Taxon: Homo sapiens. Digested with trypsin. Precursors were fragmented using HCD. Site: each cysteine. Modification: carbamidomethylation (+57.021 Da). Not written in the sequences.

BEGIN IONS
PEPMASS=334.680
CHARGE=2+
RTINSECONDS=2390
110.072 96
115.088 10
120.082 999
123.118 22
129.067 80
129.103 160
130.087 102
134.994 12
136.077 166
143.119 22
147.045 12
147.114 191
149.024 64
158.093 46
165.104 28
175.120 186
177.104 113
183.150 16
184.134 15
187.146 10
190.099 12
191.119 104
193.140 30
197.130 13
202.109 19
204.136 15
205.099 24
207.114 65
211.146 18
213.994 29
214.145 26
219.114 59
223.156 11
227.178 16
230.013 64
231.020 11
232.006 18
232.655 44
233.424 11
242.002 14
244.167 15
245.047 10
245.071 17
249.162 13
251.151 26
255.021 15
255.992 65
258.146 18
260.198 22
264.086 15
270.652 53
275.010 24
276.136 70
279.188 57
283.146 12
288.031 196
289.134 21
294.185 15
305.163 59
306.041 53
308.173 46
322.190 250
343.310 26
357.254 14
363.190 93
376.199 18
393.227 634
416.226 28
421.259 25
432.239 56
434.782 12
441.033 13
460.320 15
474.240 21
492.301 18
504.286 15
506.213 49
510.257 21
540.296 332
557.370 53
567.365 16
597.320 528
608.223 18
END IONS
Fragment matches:
- Imm-F, 120.08
- b2, 129.07
- y1-NH3, 158.09
- y1, 175.12
- internal GF-CO, 177.10
- internal FA-CO, 191.12
- internal GF, 205.10
- internal FA, 219.11
- y4²⁺, 270.65
- b3, 276.14
- y2-NH3, 305.16
- y2, 322.19
- y3-NH3, 376.20
- y3, 393.23
- y4, 540.30
- y5, 597.32
Best hit: AGFAFR (0.95)
PTMs: none | Molecular formula: C32H45N9O7 | Matched intensity: 59% | Cleavages seen: 5 of 5 | Protein match: Unconventional myosin-Id (MYO1D, O94832) | Protein positions: 624-629 | Protein's organism: Homo sapiens | Precursor neutral mass: 667.345 Da | Residues whose order the peaks leave open: none